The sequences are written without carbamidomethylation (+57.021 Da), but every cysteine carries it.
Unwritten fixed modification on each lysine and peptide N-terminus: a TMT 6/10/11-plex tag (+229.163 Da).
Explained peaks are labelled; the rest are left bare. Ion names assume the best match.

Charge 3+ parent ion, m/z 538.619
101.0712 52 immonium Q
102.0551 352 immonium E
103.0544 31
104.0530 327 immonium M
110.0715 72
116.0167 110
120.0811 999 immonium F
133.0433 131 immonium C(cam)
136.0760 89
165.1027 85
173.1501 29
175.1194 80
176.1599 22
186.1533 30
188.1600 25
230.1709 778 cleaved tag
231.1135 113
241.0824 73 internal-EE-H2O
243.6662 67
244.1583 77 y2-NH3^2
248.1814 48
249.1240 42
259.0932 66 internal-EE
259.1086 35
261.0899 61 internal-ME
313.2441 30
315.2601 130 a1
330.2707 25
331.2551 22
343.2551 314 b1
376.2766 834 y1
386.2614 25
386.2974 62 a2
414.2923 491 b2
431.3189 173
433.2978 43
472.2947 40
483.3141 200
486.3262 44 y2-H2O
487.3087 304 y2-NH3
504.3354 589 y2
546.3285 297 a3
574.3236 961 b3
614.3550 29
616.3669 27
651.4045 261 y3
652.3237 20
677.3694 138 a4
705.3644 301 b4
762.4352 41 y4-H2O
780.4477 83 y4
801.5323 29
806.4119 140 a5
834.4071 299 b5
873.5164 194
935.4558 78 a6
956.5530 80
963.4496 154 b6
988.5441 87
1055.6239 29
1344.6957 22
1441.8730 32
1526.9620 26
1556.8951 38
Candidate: LACMEEFQK (confidence 99%)
Modifications: only the fixed ones
Molecular formula: C65[13C]8H118N14[15N]2O20S2
Calculated mass: 1612.8359 Da
Intensity explained: 80%
Bond coverage: 8 of 8
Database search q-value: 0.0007
Protein: Cytoskeleton-associated protein 5 (CKAP5, Q14008)
Position in protein: 617-625
Species: Homo sapiens
Neutral mass: 1612.835 Da
Stretches of unproven order: none

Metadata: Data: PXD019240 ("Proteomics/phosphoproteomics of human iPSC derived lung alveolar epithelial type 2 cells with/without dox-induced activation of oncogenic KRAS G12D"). The sample is from Homo sapiens. The sample: strain: iPSC line with NKX2-1 GFP and SFTPC tdTomato reporters; material: iPSC-derived alveolar epithelial type 2 cells; genotype: doxycycline-inducible KRAS G12D in AAVS1; extract: whole proteome; tmt mix: doxycycline vs vehicle. Peptides were produced with trypsin as the protease. Instrument used: Q Exactive HF-X. The software merged each recognised isotope cluster into one peak at charge 1.